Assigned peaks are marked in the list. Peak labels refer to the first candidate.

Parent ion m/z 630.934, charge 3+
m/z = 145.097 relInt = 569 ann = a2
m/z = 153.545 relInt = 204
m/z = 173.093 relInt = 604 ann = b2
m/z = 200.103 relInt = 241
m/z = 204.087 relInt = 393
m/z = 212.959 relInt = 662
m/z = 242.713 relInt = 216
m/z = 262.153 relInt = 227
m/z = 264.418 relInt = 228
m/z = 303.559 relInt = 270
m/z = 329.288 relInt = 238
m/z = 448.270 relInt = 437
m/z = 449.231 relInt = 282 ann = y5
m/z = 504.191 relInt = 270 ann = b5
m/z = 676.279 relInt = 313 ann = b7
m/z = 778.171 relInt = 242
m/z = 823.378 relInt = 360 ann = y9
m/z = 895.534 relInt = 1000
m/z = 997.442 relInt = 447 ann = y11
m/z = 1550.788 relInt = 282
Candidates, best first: {"TAEDSTAAM[Oxidation]SSDSATGSSAK": 0.90}
Modifications: oxidation on M9; Calculated mass: 1889.7796 Da; Share of listed intensity explained: 38%; Measured neutral mass: 1889.780 Da

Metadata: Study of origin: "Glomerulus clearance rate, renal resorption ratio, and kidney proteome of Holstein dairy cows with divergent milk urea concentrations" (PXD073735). Taxon: Bos taurus. Sample details: strain: German Holstein; material: kidney cortex and medulla; medium: total mixed ration, 15% crude protein. Proteolytic enzyme: trypsin. Spectra from Q Exactive HF.